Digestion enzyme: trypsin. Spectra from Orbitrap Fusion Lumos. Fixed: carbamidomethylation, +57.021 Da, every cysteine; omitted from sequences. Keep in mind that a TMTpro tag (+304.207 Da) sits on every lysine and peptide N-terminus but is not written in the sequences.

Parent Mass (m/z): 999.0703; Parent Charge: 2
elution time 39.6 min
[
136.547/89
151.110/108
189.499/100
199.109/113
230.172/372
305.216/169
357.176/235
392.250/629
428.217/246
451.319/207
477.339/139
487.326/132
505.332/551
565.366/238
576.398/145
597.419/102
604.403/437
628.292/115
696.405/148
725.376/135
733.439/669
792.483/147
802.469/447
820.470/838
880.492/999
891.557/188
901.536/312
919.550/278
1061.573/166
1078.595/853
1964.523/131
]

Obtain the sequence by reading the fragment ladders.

The precursor m/z of 999.0703 at charge 2+ translates to a neutral mass of 1996.126 Da.

The y series is read from the C-terminus and starts from water plus a proton (19.018):
y1 451.319: +432.301 = K(+304.21)
y2 565.366: +114.047 = N
y3 696.405: +131.039 = M
y5 880.492: +184.087 = perhaps P + S (order unknown)
y7 1078.595: +198.103 = perhaps P + T (order unknown)
End of the y ladder to MH+: 918.54 = a stretch of undetermined residues

The b-ion series, read from the N-terminus, with a start of 1.007 (one proton):
b1 392.250: +391.243 = S with the terminal +304.21
b2 505.332: +113.082 = L/I
b3 604.403: +99.071 = V
b4 733.439: +129.036 = E
b5 820.470: +87.031 = S
b6 919.550: +99.080 = V

Reading, N- to C-terminus: SLVESV[gap 198.103][gap 184.087]MNK (unresolved stretches are given as masses). L is written for L/I.

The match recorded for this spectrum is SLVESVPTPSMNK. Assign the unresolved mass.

198.103: PT, 198.100 by calculation
184.087: PS, 184.085 by calculation
Whole peptide: calculated 1996.116 Da, measured 1996.126.

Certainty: very high, 99%
Peaks accounted for: 199.11 [internal PT]; 305.22 [whole tag]; 392.25 [b1+]; 451.32 [y1+]; 477.34 [a2+]; 487.33 [b2-H2O+]; 505.33 [b2+]; 565.37 [y2+]; 576.40 [a3+]; 604.40 [b3+]; 696.41 [y3+]; 733.44 [b4+]; 792.48 [a5+]; 802.47 [b5-H2O+]; 820.47 [b5+]; 880.49 [y5+]; 891.56 [a6+]; 901.54 [b6-H2O+]; 919.55 [b6+]; 1061.57 [y7-NH3+]; 1078.60 [y7+]